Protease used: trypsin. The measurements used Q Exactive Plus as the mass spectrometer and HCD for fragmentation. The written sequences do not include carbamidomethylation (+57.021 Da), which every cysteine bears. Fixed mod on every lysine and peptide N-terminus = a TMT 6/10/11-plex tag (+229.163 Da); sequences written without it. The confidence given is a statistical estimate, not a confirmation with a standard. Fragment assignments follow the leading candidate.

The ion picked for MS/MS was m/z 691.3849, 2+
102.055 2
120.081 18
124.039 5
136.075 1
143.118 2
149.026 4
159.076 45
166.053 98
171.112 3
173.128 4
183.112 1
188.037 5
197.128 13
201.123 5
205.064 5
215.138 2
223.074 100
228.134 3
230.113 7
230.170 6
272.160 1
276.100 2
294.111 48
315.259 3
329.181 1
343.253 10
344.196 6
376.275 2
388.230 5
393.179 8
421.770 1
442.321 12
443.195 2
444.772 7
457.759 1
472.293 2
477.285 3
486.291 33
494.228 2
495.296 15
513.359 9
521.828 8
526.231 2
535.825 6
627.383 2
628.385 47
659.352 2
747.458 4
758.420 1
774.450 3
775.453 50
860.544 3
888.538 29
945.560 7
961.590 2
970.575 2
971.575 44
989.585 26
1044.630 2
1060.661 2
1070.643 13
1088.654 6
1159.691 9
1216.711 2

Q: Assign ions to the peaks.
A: y2 223.074 | y1 166.053 | b5 775.453 | y3 294.111 | b4 628.385 | y2-CH4SO 159.076 | b7-H2O 971.575 | b6 888.538 | b7 989.585 | Imm-F 120.081 | internal-LT-H2O 197.128 | b8-H2O 1070.643 | b2 442.321 | b1 343.253 | b3 513.359 | b9 1159.691 | y4 393.179 | y3-CH4SO 230.113 | whole tag 230.170 | b8 1088.654 | y2-H2O 205.064 | internal-TV 201.123 | internal-TV-CO 173.128 | a5 747.458 | internal-VA 171.112 | a6 860.544 | internal-VAG 228.134 | a1 315.259 | b10 1216.711 | y3-H2O 276.100 | a7 961.590 | y5 494.228 | internal-LT 215.138 | internal-VA-CO 143.118 | a8 1060.661 | y1-CH4SO 102.055 | internal-TVA 272.160 | y4-CH4SO 329.181 | internal-TV-H2O 183.112

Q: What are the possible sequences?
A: LVADFLTVAGM[+15.9949] (99%)

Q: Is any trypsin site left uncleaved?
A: No missed sites.

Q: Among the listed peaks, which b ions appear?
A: b1, b2, b3, b4, b5, b6, b7, b8, b9 and b10.